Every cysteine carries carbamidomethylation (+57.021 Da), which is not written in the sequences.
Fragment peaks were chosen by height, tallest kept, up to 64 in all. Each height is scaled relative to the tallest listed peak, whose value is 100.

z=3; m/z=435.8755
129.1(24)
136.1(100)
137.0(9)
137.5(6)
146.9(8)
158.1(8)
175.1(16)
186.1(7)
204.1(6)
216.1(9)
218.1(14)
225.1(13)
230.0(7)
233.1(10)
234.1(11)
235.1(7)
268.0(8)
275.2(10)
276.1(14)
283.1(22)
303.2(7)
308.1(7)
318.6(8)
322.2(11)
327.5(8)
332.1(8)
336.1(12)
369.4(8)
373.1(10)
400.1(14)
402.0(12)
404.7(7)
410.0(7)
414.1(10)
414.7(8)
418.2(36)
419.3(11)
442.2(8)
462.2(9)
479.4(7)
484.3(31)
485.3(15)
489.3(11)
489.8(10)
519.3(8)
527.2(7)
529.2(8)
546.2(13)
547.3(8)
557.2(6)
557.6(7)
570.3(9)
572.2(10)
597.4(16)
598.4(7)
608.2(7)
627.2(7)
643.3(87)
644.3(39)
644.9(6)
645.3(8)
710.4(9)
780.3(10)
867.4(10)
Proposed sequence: YFQSHPQWGR
ID confidence: firm, 99%
Modified residues: none | Formula: C61H80N18O15 | Monoisotopic mass: 1304.6051 Da | Precursor mass error: -0.3 ppm | Bond coverage: 7 of 9 | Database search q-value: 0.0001 | Protein's organism: Trichodesmium erythraeum | Measured neutral mass: 1304.605 Da
Annotation:
129.1(24) "?"
136.1(100) "imm(Y)"
137.0(9) "?"
137.5(6) "?"
146.9(8) "?"
158.1(8) "y1-NH3"
175.1(16) "y1"
186.1(7) "?"
204.1(6) "?"
216.1(9) "?"
218.1(14) "?"
225.1(13) "?"
230.0(7) "?"
233.1(10) "?"
234.1(11) "?"
235.1(7) "?"
268.0(8) "?"
275.2(10) "?"
276.1(14) "?"
283.1(22) "a2"
303.2(7) "?"
308.1(7) "?"
318.6(8) "?"
322.2(11) "y5^2"
327.5(8) "?"
332.1(8) "b5^2"
336.1(12) "?"
369.4(8) "?"
373.1(10) "?"
400.1(14) "?"
402.0(12) "?"
404.7(7) "?"
410.0(7) "?"
414.1(10) "?"
414.7(8) "?"
418.2(36) "y3"
419.3(11) "y3 iso1"
442.2(8) "?"
462.2(9) "?"
479.4(7) "?"
484.3(31) "?"
485.3(15) "?"
489.3(11) "y8-H2O^2"
489.8(10) "?"
519.3(8) "?"
527.2(7) "?"
529.2(8) "?"
546.2(13) "y4"
547.3(8) "?"
557.2(6) "b9-H2O^2"
557.6(7) "?"
570.3(9) "?"
572.2(10) "y9^2"
597.4(16) "?"
598.4(7) "?"
608.2(7) "?"
627.2(7) "?"
643.3(87) "y5"
644.3(39) "y5 iso1"
644.9(6) "?"
645.3(8) "?"
710.4(9) "?"
780.3(10) "y6"
867.4(10) "y7"

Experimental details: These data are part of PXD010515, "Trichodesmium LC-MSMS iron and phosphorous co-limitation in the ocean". Origin (species): Trichodesmium erythraeum IMS101. The sample: strain: IMS101. Digestion enzyme: trypsin. Recorded on Orbitrap Fusion. Fragments were measured at unit resolution, so match them within 0.5 m/z.